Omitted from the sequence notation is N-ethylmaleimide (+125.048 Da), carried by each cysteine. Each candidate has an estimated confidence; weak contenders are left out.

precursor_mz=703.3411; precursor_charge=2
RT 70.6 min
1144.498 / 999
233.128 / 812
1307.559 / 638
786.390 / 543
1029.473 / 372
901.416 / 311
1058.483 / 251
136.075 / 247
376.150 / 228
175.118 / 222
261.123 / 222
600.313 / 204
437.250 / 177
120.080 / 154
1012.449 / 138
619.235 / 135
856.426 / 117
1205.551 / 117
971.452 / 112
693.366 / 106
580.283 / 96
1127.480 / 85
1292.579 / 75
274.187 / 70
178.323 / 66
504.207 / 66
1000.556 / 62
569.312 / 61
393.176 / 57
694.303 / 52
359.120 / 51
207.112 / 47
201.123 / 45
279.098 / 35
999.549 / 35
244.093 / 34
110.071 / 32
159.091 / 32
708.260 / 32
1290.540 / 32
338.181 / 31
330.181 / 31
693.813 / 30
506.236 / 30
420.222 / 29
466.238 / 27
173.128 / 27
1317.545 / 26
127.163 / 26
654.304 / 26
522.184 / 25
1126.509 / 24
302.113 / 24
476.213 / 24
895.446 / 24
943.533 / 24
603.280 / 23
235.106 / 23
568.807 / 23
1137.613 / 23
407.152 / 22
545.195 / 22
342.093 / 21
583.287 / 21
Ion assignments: 1058.483 y8 | 136.075 Imm-Y | 175.118 y1 | 120.080 Imm-F | 856.426 y6 | 1205.551 y9 | 971.452 y7 | 693.366 y5 | 580.283 y4 | 1292.579 y10 | 201.123 b2 | 338.181 y2 | 330.181 b3-H2O | 466.238 y3 | 173.128 a2 | 603.280 y9^2
Top candidate: LSFSDYLNQYR 99%
Elemental formula: C64H92N16O20
Calculated monoisotopic mass: 1404.6674 Da
Precursor mass error: +0.2 ppm
Bonds covered: 10 of 10
Neutral mass: 1404.668 Da
Order not shown by the fragments: none

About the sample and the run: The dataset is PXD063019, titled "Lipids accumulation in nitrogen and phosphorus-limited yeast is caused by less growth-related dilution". Species in the dataset: Yarrowia lipolytica and Rhodotorula toruloides. Experimental condition: strain: IFO0880; material: cells; method: label-free data-dependent acquisition, Orbitrap Fusion Lumos. Cleavage enzyme: trypsin. Ion dissociation was performed by HCD.